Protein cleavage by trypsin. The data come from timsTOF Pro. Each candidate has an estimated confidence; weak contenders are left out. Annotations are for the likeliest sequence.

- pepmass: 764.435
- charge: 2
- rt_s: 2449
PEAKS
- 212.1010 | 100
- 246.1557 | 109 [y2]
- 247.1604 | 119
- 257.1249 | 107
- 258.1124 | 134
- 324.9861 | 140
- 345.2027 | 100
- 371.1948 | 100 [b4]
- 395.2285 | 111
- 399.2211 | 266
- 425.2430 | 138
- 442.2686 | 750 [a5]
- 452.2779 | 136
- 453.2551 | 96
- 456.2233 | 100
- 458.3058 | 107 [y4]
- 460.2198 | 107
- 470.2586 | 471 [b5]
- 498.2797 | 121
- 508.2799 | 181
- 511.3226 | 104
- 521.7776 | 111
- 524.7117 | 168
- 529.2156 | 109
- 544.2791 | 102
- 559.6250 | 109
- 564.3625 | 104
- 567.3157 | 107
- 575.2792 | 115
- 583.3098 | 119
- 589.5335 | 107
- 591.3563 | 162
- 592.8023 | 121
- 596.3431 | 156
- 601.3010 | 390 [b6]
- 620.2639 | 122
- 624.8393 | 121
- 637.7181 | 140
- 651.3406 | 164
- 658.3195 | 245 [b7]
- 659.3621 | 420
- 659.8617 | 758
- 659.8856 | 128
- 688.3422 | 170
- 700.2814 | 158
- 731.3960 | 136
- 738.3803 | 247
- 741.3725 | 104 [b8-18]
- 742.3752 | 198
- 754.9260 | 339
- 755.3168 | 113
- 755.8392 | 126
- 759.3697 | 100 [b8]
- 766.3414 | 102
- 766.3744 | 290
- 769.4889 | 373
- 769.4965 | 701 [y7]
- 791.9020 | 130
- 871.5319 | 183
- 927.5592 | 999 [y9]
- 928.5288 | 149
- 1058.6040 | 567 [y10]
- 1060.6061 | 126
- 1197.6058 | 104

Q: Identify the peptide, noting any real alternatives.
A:
1) LAADVMGTPTLIVAR	very strong

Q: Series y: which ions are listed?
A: y2, y4, y7, y9 and y10.

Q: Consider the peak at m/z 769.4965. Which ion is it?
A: m/z: 769.4965 | Ion: y7 | Description: the last 7 residues (PTLIVAR), charge 1+

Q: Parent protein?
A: Isocitrate lyase (aceA, Q57BR0), residues 208 to 222.